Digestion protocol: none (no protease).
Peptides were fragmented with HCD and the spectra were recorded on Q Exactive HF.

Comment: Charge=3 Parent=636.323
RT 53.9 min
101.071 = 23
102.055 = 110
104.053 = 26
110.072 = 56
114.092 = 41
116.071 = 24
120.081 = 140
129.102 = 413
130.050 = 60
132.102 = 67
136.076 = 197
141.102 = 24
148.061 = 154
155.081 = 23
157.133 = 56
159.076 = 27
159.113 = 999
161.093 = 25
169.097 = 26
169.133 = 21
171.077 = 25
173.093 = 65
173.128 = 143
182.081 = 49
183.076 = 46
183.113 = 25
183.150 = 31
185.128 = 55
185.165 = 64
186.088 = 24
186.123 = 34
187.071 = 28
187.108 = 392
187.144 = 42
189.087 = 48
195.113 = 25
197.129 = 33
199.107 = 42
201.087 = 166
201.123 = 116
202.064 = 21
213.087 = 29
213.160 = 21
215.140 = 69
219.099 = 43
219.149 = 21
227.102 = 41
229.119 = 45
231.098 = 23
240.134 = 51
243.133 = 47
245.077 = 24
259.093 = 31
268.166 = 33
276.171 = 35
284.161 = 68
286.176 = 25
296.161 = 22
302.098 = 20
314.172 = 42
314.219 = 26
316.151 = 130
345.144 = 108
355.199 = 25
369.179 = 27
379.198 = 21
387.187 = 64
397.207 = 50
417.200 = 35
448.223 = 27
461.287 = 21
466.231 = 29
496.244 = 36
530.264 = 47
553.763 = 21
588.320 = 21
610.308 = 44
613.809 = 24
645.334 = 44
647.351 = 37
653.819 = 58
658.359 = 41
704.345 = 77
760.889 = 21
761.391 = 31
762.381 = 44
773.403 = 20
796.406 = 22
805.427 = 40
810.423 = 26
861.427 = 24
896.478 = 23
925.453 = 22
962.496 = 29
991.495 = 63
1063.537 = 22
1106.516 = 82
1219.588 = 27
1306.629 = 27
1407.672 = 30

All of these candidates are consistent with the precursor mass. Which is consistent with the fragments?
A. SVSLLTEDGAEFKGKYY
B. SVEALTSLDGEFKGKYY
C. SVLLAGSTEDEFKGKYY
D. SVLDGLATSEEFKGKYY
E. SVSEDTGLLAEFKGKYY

Option B: SVEALTSLDGEFKGKYY. A count of matched b and y ions gives 6 for A, 20 for B, 6 for C, 6 for D and 6 for E.

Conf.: 99%
What each peak is: 102.055 imm. E, 120.081 imm. F, 136.076 imm. Y, 157.133 internal AL-CO, 159.076 internal GE-CO, 159.113 a2, 161.093 internal TS-CO, 169.097 b2-H2O, 171.077 internal TS-H2O, 173.093 internal EA-CO, 173.128 internal SL-CO, 182.081 y1, 183.076 internal EA-H2O, 183.113 internal SL-H2O, 185.128 internal AL, 186.123 internal KG, 187.071 internal GE, 187.108 b2, 187.144 internal LT-CO, 189.087 internal TS, 197.129 internal LT-H2O, 201.087 internal EA, 201.123 internal SL, 215.140 internal LT, 229.119 internal VE, 268.166 internal ALT-H2O, 276.171 internal FK, 286.176 internal ALT, 296.161 internal EAL-H2O, 302.098 internal DGE, 314.172 internal EAL, 314.219 internal KGK, 316.151 b3, 345.144 y2, 369.179 b4-H2O, 387.187 b4, 417.200 internal TSLD, 461.287 internal FKGK, 496.244 y8^2, 530.264 y4, 553.763 y9^2, 610.308 y10^2, 653.819 y11^2, 658.359 y5, 704.345 y12^2, 760.889 y13^2, 761.391 y13^2 M+1, 773.403 b15-NH3^2, 796.406 y14^2, 805.427 y6, 991.495 y8, 1106.516 y9, 1219.588 y10, 1306.629 y11, 1407.672 y12